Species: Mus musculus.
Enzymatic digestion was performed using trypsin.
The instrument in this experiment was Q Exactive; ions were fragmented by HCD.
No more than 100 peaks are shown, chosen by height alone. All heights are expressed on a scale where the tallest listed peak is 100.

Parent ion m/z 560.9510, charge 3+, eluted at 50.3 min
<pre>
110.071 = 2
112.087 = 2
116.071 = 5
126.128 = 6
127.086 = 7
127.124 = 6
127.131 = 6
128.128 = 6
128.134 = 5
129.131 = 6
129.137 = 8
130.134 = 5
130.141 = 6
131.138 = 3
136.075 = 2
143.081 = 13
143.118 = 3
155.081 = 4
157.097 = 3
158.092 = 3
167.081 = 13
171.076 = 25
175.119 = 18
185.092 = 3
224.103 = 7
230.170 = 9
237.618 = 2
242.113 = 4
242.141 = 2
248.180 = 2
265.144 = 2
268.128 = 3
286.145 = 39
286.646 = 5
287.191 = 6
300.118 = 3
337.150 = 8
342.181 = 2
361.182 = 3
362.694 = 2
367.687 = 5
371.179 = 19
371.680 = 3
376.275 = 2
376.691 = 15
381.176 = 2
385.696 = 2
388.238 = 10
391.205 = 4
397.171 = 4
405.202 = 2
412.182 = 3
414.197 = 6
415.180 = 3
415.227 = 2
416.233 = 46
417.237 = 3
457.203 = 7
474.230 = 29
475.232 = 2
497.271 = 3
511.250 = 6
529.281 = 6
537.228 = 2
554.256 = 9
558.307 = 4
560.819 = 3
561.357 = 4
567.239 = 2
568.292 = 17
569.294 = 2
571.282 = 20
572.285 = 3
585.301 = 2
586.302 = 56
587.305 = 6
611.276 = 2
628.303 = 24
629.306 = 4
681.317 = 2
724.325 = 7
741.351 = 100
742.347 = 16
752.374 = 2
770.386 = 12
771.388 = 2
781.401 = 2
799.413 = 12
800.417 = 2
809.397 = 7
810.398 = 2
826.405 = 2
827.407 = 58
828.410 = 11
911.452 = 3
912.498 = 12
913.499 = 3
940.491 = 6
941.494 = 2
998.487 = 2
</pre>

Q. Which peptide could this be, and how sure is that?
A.
#1 (tmt)-GEP(ox)GPSGLP(ox)GPP(ox)GER (fairly high)

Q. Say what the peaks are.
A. y1 175.119, y3 361.182, y4 474.230, y4 2+ 237.618, y5 571.282, y5 2+ 286.145, y6 628.303, y7 741.351, y7 2+ 371.179, y9 911.452, y10 998.487, b1 287.191, b2 416.233, b3 529.281, b4 586.302, b6 770.386, b7 827.407, b8 940.491, y1-NH3 158.092, y4-NH3 457.203, y5-NH3 554.256, y6-NH3 611.276, y7-NH3 724.325, b4-H2O 568.292, b6-H2O 752.374, b7-H2O 809.397, a2 388.238, a4 558.307, a7 799.413, a8 912.498, int GP-CO 127.086, int P(ox)G-CO 143.081, int GP 155.081, int PS-CO 157.097, int PS-H2O 167.081, int P(ox)G 171.076, int PS 185.092, int GPS-H2O 224.103, int GPS 242.113, int P(ox)GP 268.128, int EP(ox)G 300.118, int P(ox)GPP(ox) 381.176, int EP(ox)GP 397.171, int P(ox)GPSG 412.182, int P(ox)GPP(ox)GE 567.239, imm R-NH3 112.087, tag ion 230.170, reporter ion 126.128, reporter ion 127.124, reporter ion 127.131, reporter ion 128.128, reporter ion 128.134, reporter ion 129.131, reporter ion 129.137, reporter ion 130.134, reporter ion 130.141, reporter ion 131.138, y5 2+ isotope 286.646, y7 2+ isotope 371.680, b2 isotope 417.237, y4 isotope 475.232, b4-H2O isotope 569.294, y5 isotope 572.285, b4 isotope 587.305, y6 isotope 629.306, y7 isotope 742.347, b6 isotope 771.388, a7 isotope 800.417, b7-H2O isotope 810.398, b7 isotope 828.410, a8 isotope 913.499, b8 isotope 941.494

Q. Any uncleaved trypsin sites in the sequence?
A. Zero.